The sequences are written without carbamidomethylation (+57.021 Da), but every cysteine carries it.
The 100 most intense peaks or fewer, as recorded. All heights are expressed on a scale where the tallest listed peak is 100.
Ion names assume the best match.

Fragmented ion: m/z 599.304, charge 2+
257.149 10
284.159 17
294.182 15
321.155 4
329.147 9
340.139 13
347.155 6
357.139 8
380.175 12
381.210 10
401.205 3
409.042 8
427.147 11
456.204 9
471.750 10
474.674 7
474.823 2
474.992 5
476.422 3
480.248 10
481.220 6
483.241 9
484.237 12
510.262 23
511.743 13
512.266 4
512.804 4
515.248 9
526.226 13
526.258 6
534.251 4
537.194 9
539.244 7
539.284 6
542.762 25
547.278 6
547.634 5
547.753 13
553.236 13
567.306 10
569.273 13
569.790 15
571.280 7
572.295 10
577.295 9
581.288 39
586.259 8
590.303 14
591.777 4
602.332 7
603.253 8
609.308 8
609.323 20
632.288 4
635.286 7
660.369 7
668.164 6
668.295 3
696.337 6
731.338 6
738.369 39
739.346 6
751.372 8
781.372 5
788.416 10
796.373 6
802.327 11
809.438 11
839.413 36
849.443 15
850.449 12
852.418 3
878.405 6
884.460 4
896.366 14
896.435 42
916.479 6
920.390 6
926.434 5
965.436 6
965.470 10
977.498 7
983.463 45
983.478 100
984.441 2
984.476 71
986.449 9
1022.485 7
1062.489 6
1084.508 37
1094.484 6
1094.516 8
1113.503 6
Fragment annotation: b3-H2O 284.159, y2 294.182, TSGT internal 347.155, y3 381.210, y9-H2O++ 483.241, y4 510.262, y10-NH3++ 534.251, y10++ 542.762, b6-H2O 571.280, precursor-H2O++ 590.303, y5 609.323, y6 738.369, y7 839.413, y8 896.435, y9-H2O 965.470, y9 983.463, y10 1084.508
Matches:
1) LTSGTEVESFK, almost certain, 99%
Mods: none; Formula: C52H84N12O20; Intensity explained: 32%; Backbone bonds with an ion: 9 of 10; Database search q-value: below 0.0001; Protein: Tat pathway signal sequence domain protein (CCNA_01424, A0A0H3C6H8); Organism: Caulobacter vibrioides; Precursor neutral mass: 1196.593 Da; Order not fixed by the main ion series: F10-K11

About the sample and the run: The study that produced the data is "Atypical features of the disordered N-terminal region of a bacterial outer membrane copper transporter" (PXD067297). In terms of species, the sample is from Caulobacter vibrioides NA1000. Experimental condition: strain: NA1000; medium: PYE. Cleavage enzyme: trypsin. These spectra were measured on timsTOF Pro.